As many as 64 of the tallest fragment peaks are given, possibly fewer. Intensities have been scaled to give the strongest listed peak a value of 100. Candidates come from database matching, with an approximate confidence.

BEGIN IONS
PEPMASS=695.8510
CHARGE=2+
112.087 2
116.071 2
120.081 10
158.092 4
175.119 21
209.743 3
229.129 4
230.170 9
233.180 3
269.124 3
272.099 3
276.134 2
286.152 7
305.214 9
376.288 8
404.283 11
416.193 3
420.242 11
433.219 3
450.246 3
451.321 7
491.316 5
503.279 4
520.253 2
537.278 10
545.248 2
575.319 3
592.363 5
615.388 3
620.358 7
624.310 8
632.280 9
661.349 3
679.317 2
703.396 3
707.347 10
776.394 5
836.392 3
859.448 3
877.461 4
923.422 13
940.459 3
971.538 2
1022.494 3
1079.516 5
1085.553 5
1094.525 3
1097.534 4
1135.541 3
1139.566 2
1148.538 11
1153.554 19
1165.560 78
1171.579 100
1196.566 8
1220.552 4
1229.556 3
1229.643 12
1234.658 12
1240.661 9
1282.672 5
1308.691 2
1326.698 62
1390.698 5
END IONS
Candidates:
1) [TMTpro]-VSEM[Oxidation]SSFQR (0.99)
Mass error: -0.6 ppm
Explained intensity: 26%
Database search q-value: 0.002
Protein match: Fatty acid CoA ligase Acsl3 (ACSL3, O95573)
Protein's organism: Homo sapiens
Observed mass: 1389.687 Da
Assigned peaks: 112.087 -> imm. R-NH3; 120.081 -> imm. F; 158.092 -> y1-NH3+; 175.119 -> y1+; 286.152 -> y2-NH3+; 305.214 -> tag ion; 376.288 -> a1+; 404.283 -> b1+; 433.219 -> y3-NH3+; 450.246 -> y3+; 491.316 -> b2+; 520.253 -> y4-NH3+; 537.278 -> y4+; 592.363 -> a3+; 620.358 -> b3+; 624.310 -> y5+; 703.396 -> b4-CH4SO+; 707.347 -> y6-CH4SO+; 836.392 -> y7-CH4SO+; 877.461 -> b6-CH4SO+; 923.422 -> y8-CH4SO+; 1390.698 -> parent+

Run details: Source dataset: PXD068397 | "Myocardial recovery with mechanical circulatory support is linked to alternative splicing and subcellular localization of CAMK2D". The sample was obtained from Homo sapiens. Proteins were proteolysed with trypsin. Spectra were acquired on Q Exactive HF-X. Multiply charged fragments may be listed at their singly charged m/z, since the data were charge-deconvoluted.